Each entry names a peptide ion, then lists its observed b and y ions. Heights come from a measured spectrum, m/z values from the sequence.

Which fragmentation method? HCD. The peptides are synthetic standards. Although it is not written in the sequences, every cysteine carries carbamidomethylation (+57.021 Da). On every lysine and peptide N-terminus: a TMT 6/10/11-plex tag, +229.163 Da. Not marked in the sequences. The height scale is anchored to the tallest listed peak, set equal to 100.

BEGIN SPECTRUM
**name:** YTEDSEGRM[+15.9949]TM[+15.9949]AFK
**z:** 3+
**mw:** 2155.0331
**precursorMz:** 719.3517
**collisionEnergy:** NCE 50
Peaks
376.2757[62] y1+
393.2336[55] b1+
494.2812[27] b2+
523.3442[39] y2+
584.2776[8] b8++
594.3813[31] y3+
623.3238[31] b3+
738.3508[100] b4+
741.4167[2] y4+
825.3828[28] b5+
954.4254[21] b6+
1011.4468[19] b7+
END SPECTRUM

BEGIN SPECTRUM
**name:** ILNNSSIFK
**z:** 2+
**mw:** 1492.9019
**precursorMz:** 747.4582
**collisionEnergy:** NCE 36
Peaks
343.2543[100] b1+
376.2757[55] y1+
456.3383[44] b2+
523.3442[64] y2+
570.3813[27] b3+
636.4282[18] y3+
684.4242[20] b4+
723.4603[23] y4+
771.4562[16] b5+
810.4922[21] y5+
858.4882[30] b6+
924.5352[17] y6+
971.5723[20] b7+
1038.5781[26] y7+
1118.6407[12] b8+
1151.6622[35] y8+
END SPECTRUM

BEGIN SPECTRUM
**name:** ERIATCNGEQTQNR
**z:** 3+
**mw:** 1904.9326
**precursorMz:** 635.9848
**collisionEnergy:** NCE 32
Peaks
175.1190[41] y1+
289.1619[19] y2+
480.7603[31] b6++
518.2681[32] y4+
537.7818[43] b7++
566.2925[24] b8++
630.8138[100] b9++
646.3267[79] y5+
694.8431[89] b10++
745.3669[27] b11++
809.3962[35] b12++
832.3907[58] y7+
866.4177[77] b13++
946.4337[31] y8+
END SPECTRUM

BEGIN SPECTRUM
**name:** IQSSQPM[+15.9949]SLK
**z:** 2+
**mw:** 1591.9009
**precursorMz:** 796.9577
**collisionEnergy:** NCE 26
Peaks
343.2543[67] b1+
376.2757[67] y1+
471.3128[33] b2+
773.4355[100] b5+
820.4800[67] y5+
END SPECTRUM

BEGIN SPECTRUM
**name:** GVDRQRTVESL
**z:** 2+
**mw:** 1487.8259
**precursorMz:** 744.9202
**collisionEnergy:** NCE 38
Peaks
132.1019[8] y1+
219.1339[12] y2+
287.1917[12] b1+
386.2601[12] b2+
471.2776[27] b6++
494.7803[42] y8++
501.2870[100] b3+
521.8014[4] b7++
571.3356[8] b8++
635.8569[58] b9++
679.3729[69] b10++
704.3937[8] y6+
785.4467[4] b5+
832.4523[8] y7+
988.5534[23] y8+
END SPECTRUM

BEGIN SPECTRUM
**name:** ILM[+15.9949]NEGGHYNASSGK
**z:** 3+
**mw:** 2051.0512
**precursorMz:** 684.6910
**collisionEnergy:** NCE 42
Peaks
343.2543[100] b1+
376.2757[35] y1+
433.2972[62] y2+
456.3383[84] b2+
520.3292[75] y3+
546.7854[4] y8++
549.2842[14] b8++
603.3737[18] b3+
607.3613[89] y4+
630.8159[4] b9++
678.3984[54] y5+
687.8373[4] b10++
717.4167[10] b4+
792.4413[56] y6+
846.4592[9] b5+
903.4807[10] b6+
955.5046[27] y7+
960.5022[31] b7+
1097.5610[1] b8+
END SPECTRUM

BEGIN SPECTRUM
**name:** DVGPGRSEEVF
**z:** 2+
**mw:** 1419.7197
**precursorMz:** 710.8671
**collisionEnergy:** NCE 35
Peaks
166.0863[16] y1+
265.1547[13] y2+
345.1971[93] b1+
406.2348[22] b6++
444.2656[27] b2+
449.7508[6] b7++
501.2870[37] b3+
514.2722[31] b8++
578.7935[100] b9++
598.3398[2] b4+
628.3276[30] b10++
655.3613[11] b5+
811.4623[1] b6+
823.3945[1] y7+
920.4472[8] y8+
977.4687[21] y9+
1076.5371[47] y10+
1156.5796[4] b9+
END SPECTRUM

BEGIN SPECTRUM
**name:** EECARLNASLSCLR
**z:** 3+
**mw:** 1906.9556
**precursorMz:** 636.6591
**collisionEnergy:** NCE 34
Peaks
175.1190[100] y1+
288.2030[13] y2+
359.2128[21] b1+
368.1945[2] y6++
438.2158[46] b5++
448.2337[8] y3+
488.2554[25] b2+
494.7578[5] b6++
535.2657[29] y4+
551.7793[15] b7++
587.2979[18] b8++
595.3271[5] y10++
630.8138[50] b9++
648.2861[18] b3+
648.3497[14] y5+
687.3559[34] b10++
710.8610[28] y12++
719.3232[16] b4+
730.8719[40] b11++
735.3818[36] y6+
775.3823[26] y13++
806.4189[24] y7+
810.8872[44] b12++
867.4293[28] b13++
875.4243[29] b5+
920.4619[26] y8+
1033.5459[16] y9+
END SPECTRUM

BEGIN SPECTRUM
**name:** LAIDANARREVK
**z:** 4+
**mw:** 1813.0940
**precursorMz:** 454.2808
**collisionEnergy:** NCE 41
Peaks
329.8802[3] y6+++
343.2543[43] b1+
367.8945[2] y7+++
376.2757[42] y1+
380.7476[7] y4++
391.5735[100] y8+++
404.2455[2] b9+++
414.2914[98] b2+
429.9159[4] y9+++
467.6106[3] y10+++
475.3441[14] y2+
480.2824[2] b11+++
491.2896[15] y11+++
527.3754[23] b3+
551.3381[2] y7++
586.8567[12] y8++
604.3867[9] y3+
642.4024[60] b4+
644.3702[10] y9++
700.9122[3] y10++
713.4395[6] b5+
736.4308[8] y11++
827.4824[2] b6+
END SPECTRUM

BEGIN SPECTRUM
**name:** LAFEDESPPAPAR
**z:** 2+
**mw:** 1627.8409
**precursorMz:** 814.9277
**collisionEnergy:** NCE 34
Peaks
175.1190[33] y1+
246.1561[1] y2+
343.2088[26] y3+
343.2543[81] b1+
414.2914[58] b2+
511.2987[7] y5+
561.3598[25] b3+
608.3515[57] y6+
690.4024[28] b4+
695.3835[62] y7+
805.4293[91] b5+
824.4261[100] y8+
934.4719[43] b6+
939.4531[26] y9+
1021.5040[55] b7+
1068.4956[21] y10+
1118.5568[3] b8+
1215.5641[37] y11+
1286.6012[72] y12+
1454.7365[6] b12+
END SPECTRUM

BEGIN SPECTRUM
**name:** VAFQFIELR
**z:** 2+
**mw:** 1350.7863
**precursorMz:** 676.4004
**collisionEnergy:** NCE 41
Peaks
175.1190[86] y1+
288.2030[100] y2+
329.2386[52] b1+
339.2027[2] y5++
400.2757[53] b2+
417.2456[7] y3+
530.3297[7] y4+
547.3442[48] b3+
675.4027[95] b4+
677.3981[23] y5+
805.4567[10] y6+
822.4711[60] b5+
935.5552[15] b6+
952.5251[12] y7+
1023.5622[33] y8+
1064.5978[11] b7+
END SPECTRUM

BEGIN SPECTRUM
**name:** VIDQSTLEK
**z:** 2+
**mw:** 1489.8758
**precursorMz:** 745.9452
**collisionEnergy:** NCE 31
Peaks
329.2386[61] b1+
376.2757[41] y1+
442.3227[33] b2+
505.3183[19] y2+
557.3496[100] b3+
618.4024[13] y3+
685.4082[18] b4+
719.4501[18] y4+
772.4402[12] b5+
806.4821[24] y5+
873.4879[9] b6+
934.5406[67] y6+
986.5720[10] b7+
1049.5676[32] y7+
1115.6146[23] b8+
1162.6517[49] y8+
END SPECTRUM